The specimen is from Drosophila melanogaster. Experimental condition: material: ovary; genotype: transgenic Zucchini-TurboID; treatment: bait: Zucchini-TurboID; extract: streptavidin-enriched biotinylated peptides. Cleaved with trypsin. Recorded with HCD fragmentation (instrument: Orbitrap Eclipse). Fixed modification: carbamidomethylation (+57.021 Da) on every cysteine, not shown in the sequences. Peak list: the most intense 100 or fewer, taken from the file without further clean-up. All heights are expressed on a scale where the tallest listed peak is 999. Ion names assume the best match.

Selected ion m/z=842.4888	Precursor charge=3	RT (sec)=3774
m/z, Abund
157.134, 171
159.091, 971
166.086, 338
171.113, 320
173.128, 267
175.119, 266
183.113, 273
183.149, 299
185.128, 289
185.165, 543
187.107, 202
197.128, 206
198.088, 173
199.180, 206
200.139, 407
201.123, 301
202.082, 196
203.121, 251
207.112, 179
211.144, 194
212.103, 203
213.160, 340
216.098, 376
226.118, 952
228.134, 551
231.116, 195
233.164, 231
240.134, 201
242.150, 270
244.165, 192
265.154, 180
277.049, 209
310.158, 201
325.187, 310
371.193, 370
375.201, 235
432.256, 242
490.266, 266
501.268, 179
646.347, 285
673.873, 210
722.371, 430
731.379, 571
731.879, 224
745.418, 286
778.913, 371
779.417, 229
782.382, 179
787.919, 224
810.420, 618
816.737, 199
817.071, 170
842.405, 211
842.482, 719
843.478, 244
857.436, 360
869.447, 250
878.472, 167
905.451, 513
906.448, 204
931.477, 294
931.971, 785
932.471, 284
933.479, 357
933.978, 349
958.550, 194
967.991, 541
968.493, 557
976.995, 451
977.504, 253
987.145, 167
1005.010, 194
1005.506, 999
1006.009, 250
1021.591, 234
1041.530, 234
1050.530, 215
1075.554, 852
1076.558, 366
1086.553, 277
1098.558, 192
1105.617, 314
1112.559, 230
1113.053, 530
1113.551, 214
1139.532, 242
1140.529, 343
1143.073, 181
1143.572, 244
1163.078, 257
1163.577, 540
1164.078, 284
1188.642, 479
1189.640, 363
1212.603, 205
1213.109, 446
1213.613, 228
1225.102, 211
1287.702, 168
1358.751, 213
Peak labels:
  175.119 y1 +R
  432.256 y4 +ASV
  646.347 y6 +VD
  745.418 y7 +V
  905.451 y8 +C
  1075.554 y10 +GL
  1188.642 y11 +I
  1287.702 y12 +V
  1358.751 y13 +A
  1021.591 y19²⁺
  185.128 b2 +LA
  242.150 b3 +G
  371.193 b4 +E
  157.134 a2
  842.482 precursor³⁺
  906.448 y8 isotope
  1076.558 y10 isotope
  1189.640 y11 isotope
Candidates:
#1 LAGEIVNKTLKAVIGLCVVDASVR | 0.99
Explained intensity: 20% | Bond coverage: 13 of 23 | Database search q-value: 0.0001 | Precursor neutral mass: 2524.445 Da